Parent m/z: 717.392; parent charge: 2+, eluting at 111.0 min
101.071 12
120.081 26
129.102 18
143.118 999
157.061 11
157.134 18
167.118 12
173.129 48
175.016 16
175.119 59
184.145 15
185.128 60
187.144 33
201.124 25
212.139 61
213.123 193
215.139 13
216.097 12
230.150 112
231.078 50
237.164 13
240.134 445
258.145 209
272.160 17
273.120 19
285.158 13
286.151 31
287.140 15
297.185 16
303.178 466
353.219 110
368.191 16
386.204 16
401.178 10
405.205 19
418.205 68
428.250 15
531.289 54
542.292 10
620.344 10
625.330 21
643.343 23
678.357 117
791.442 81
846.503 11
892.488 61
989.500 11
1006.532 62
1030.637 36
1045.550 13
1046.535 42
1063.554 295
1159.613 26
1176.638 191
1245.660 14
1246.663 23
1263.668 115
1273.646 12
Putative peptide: (+57.02)-LSIGNTLFIDQR
Certainty: 0.85
Alternatives: something else (prob. 0.15)
Modified residues: carbamidomethylation on the N-terminus; Elemental formula: C63H104N18O20; Intensity explained: 86%; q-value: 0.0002; Order not fixed by the main ion series: none
Peak annotations: imm(Q) = 101.07 | imm(F) = 120.08 | a1 = 143.12 | SI-CO internal = 173.13 | y1 = 175.12 | TL-CO internal = 187.14 | SI internal = 201.12 | TL internal = 215.14 | NT internal = 216.10 | a2 = 230.15 | b2-H2O = 240.13 | b2 = 258.15 | GNT internal = 273.12 | IGN internal = 285.16 | y2-NH3 = 286.15 | y2 = 303.18 | b3-H2O = 353.22 | IGNT internal = 386.20 | y3-NH3 = 401.18 | y3 = 418.21 | b4 = 428.25 | y4 = 531.29 | b5 = 542.29 | b6-H2O = 625.33 | b6 = 643.34 | y5 = 678.36 | y6 = 791.44 | y7 = 892.49 | y8-NH3 = 989.50 | y8 = 1006.53 | y9-H2O = 1045.55 | y9-NH3 = 1046.54 | y9 = 1063.55 | y10-NH3 = 1159.61 | y10 = 1176.64 | y11-H2O = 1245.66 | y11 = 1263.67

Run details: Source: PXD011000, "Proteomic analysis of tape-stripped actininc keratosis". Taxonomy: Homo sapiens. Recorded for this sample: material: skin stratum corneum (tape strip); clinical group: normal skin. The protease here was trypsin. Note that the data were acquired on Q Exactive with HCD fragmentation.